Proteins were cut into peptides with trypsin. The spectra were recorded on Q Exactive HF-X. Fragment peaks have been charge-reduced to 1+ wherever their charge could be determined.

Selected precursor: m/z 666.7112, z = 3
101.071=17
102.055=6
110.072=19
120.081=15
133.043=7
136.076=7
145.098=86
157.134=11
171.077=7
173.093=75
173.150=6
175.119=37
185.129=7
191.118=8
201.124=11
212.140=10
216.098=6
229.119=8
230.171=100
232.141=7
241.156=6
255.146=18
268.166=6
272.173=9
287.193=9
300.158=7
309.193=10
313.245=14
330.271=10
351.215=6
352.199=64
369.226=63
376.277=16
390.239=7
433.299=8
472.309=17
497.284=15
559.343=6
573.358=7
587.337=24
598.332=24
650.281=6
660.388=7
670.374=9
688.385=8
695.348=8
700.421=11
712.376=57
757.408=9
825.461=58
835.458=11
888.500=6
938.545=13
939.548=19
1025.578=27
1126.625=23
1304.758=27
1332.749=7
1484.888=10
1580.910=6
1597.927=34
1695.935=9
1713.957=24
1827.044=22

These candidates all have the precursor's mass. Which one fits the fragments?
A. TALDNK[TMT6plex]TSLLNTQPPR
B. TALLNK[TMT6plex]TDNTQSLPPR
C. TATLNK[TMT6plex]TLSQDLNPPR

Choose A, TALDNK[TMT6plex]TSLLNTQPPR. Matches (b and y ions) = 13 for A, 4 for B and 4 for C.

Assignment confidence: 99%
Interpreted peaks: 101.071 imm. Q, 145.098 a2, 157.134 int AL-CO, 173.093 b2, 175.119 y1, 185.129 int AL, 201.124 int SL, 216.098 int NT, 229.119 int LD, 230.171 cleaved tag, 255.146 y2-NH3, 268.166 b3-H2O, 272.173 y2, 300.158 int ALD, 351.215 y3-H2O, 352.199 y3-NH3, 369.226 y3, 472.309 int NK[TMT6plex], 497.284 y4, 573.358 int NK[TMT6plex]T, 587.337 b9++, 598.332 y5, 660.388 int NK[TMT6plex]TS, 688.385 int DNK[TMT6plex]T, 695.348 y6-NH3, 700.421 int LDNK[TMT6plex], 712.376 y6, 825.461 y7, 938.545 y8, 1025.578 y9, 1126.625 y10, 1580.910 y12-NH3, 1597.927 y12, 1695.935 y13-NH3